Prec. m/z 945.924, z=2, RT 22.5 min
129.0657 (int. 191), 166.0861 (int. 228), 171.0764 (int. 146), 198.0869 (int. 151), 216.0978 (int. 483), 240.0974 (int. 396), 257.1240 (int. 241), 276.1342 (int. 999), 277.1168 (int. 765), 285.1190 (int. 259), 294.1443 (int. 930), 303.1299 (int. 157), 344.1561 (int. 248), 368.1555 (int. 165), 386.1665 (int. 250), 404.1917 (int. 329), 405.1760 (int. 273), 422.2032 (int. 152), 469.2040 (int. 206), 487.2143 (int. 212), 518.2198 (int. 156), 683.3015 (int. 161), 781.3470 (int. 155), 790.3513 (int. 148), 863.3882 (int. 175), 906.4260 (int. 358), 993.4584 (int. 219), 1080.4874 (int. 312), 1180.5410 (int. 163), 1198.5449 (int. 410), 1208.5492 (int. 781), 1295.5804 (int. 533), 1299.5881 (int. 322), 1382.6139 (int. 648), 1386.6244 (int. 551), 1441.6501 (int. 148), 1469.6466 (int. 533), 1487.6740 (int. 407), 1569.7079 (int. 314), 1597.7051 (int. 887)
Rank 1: GASSTTSTGRSSQSSSQQF - confident
Modifications: none
Elemental formula: C73H119N25O34
Monoisotopic mass: 1889.8351 Da
Matched intensity: 91%
Backbone bonds with an ion: 16 of 18
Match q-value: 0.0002
Protein match: Probable ATP-dependent RNA helicase DDX17 (DDX17, Q92841)
Location: 661-679
Species: Homo sapiens
Neutral mass: 1889.833 Da
Matched peaks:
129.0657 (int. 191) = b(2), 166.0861 (int. 228) = y(1), 171.0764 (int. 146) = none, 198.0869 (int. 151) = b(3)-H2O, 216.0978 (int. 483) = b(3), 240.0974 (int. 396) = none, 257.1240 (int. 241) = internal QQ, 276.1342 (int. 999) = y(2)-H2O, 277.1168 (int. 765) = y(2)-NH3, 285.1190 (int. 259) = b(4)-H2O, 294.1443 (int. 930) = y(2), 303.1299 (int. 157) = b(4), 344.1561 (int. 248) = internal SQQ, 368.1555 (int. 165) = none, 386.1665 (int. 250) = b(5)-H2O, 404.1917 (int. 329) = y(3)-H2O, 405.1760 (int. 273) = y(3)-NH3, 422.2032 (int. 152) = y(3), 469.2040 (int. 206) = none, 487.2143 (int. 212) = b(6)-H2O, 518.2198 (int. 156) = none, 683.3015 (int. 161) = y(6), 781.3470 (int. 155) = none, 790.3513 (int. 148) = b(17)-H2O 2+, 863.3882 (int. 175) = b(18) 2+, 906.4260 (int. 358) = b(10), 993.4584 (int. 219) = b(11), 1080.4874 (int. 312) = b(12), 1180.5410 (int. 163) = y(11)-H2O, 1198.5449 (int. 410) = y(11), 1208.5492 (int. 781) = b(13), 1295.5804 (int. 533) = b(14), 1299.5881 (int. 322) = y(12), 1382.6139 (int. 648) = b(15), 1386.6244 (int. 551) = y(13), 1441.6501 (int. 148) = a(16), 1469.6466 (int. 533) = b(16), 1487.6740 (int. 407) = y(14), 1569.7079 (int. 314) = a(17), 1597.7051 (int. 887) = b(17)

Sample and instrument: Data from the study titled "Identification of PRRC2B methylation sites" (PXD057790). The analysed material came from Homo sapiens. Recorded for this sample: strain: HEK 293T; extract: chymotrypsin digest. The sample was digested using chymotrypsin. Acquisition: HCD on Q Exactive.